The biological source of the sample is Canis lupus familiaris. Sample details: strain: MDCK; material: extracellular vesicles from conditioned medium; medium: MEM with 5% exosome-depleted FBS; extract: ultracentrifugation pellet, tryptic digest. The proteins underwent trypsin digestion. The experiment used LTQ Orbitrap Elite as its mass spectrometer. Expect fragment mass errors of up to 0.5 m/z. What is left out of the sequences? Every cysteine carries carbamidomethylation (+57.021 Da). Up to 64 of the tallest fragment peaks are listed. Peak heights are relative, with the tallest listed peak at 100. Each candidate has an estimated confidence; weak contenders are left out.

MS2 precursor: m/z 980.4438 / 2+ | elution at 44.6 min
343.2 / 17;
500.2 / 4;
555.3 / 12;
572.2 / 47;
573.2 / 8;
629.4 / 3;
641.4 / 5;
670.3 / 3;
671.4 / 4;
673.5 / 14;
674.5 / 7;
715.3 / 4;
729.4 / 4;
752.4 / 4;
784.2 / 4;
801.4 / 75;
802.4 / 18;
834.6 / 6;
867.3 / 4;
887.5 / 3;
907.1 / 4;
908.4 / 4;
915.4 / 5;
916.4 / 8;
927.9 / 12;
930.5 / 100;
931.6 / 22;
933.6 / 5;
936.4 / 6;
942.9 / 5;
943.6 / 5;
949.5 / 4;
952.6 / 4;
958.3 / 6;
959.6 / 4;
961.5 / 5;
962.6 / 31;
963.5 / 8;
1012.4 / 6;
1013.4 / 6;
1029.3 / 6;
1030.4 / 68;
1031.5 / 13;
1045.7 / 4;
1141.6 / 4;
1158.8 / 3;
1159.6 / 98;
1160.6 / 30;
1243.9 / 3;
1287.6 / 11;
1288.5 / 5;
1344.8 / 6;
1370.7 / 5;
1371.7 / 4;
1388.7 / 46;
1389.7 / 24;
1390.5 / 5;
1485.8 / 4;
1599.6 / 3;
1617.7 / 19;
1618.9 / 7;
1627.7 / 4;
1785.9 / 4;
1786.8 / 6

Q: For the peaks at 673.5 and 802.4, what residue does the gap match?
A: The step is 128.9; glutamate (E) has residue mass 129.0 and matches it.

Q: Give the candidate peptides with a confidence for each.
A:
* RADGGDGGDGGDGAEGVTLQR | 99%

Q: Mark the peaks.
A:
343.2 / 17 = b3;
500.2 / 4 = ?;
555.3 / 12 = b6-17;
572.2 / 47 = b6;
573.2 / 8 = b6 iso1;
629.4 / 3 = b7;
641.4 / 5 = ?;
670.3 / 3 = ?;
671.4 / 4 = ?;
673.5 / 14 = y6;
674.5 / 7 = y6 iso1;
715.3 / 4 = ?;
729.4 / 4 = ?;
752.4 / 4 = y16^2;
784.2 / 4 = b9-17;
801.4 / 75 = b9;
802.4 / 18 = y7;
834.6 / 6 = ?;
867.3 / 4 = ?;
887.5 / 3 = ?;
907.1 / 4 = ?;
908.4 / 4 = ?;
915.4 / 5 = b11;
916.4 / 8 = ?;
927.9 / 12 = ?;
930.5 / 100 = y9;
931.6 / 22 = y9 iso1;
933.6 / 5 = ?;
936.4 / 6 = ?;
942.9 / 5 = ?;
943.6 / 5 = ?;
949.5 / 4 = ?;
952.6 / 4 = ?;
958.3 / 6 = ?;
959.6 / 4 = ?;
961.5 / 5 = ?;
962.6 / 31 = ?;
963.5 / 8 = ?;
1012.4 / 6 = b12-18;
1013.4 / 6 = b12-17;
1029.3 / 6 = ?;
1030.4 / 68 = b12;
1031.5 / 13 = b12 iso1;
1045.7 / 4 = y10;
1141.6 / 4 = y12-18;
1158.8 / 3 = ?;
1159.6 / 98 = y12;
1160.6 / 30 = y12 iso1;
1243.9 / 3 = ?;
1287.6 / 11 = b15;
1288.5 / 5 = b15 iso1;
1344.8 / 6 = ?;
1370.7 / 5 = y15-18;
1371.7 / 4 = ?;
1388.7 / 46 = y15;
1389.7 / 24 = y15 iso1;
1390.5 / 5 = ?;
1485.8 / 4 = y16-18;
1599.6 / 3 = y18-18;
1617.7 / 19 = y18;
1618.9 / 7 = ?;
1627.7 / 4 = ?;
1785.9 / 4 = ?;
1786.8 / 6 = y20-17

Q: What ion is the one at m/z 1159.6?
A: The ion y12 gives the peak at m/z 1159.6; it corresponds to the last 12 residues (GGDGAEGVTLQR), charge 1+.

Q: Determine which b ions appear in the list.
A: b3, b6, b7, b9, b11, b12 and b15.